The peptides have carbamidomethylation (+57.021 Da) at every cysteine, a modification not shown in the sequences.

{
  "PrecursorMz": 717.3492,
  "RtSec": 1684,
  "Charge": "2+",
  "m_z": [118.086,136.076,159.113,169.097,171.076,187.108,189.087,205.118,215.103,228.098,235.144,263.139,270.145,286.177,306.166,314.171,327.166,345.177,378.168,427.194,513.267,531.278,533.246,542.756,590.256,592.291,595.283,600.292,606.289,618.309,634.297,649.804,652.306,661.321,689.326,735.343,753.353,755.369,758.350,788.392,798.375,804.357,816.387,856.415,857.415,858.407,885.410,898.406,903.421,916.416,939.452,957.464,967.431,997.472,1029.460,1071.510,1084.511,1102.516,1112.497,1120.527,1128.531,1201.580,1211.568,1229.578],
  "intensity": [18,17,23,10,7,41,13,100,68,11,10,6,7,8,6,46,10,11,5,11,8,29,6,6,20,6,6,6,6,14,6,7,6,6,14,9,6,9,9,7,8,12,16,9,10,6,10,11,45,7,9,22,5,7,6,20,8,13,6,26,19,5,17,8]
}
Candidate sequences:
- VDVYTTHSPAGTSV, confident
Modifications: none
Chemical formula: C62H96N16O23
Theoretical neutral mass: 1432.6834 Da
Explained intensity: 77%
Bonds covered: 11 of 13
Precursor neutral mass: 1432.684 Da
Order not fixed by the main ion series: V1-D2, P9-A10
Interpreted peaks: 118.086 y1; 205.118 y2; 306.166 y3; 531.278 y6; 618.309 y7; 755.369 y8; 856.415 y9; 957.464 y10; 1120.527 y11; 215.103 b2; 314.171 b3; 816.387 b7; 903.421 b8; 1071.510 b10; 1128.531 b11; 1229.578 b12; 345.177 y4-H2O; 513.267 y6-H2O; 939.452 y10-H2O; 1102.516 y11-H2O; 1201.580 y12-H2O; 661.321 b6-H2O; 798.375 b7-H2O; 885.410 b8-H2O; 1211.568 b12-H2O; 606.289 b12-H2O^2+; 649.804 b13-H2O^2+; 187.108 a2; 286.177 a3; 788.392 a7; 169.097 int. PA; 171.076 int. TS-H2O; 189.087 int. TS; 235.144 int. VY-CO; 263.139 int. VY; 327.166 int. PAGT; 378.168 int. DVY; 427.194 int. TTHS; 136.076 Imm-Y; 857.415 y9 iso1

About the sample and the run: Sample conditions: run type: standard. Spectra were acquired by HCD fragmentation. The peptides are synthetic standards.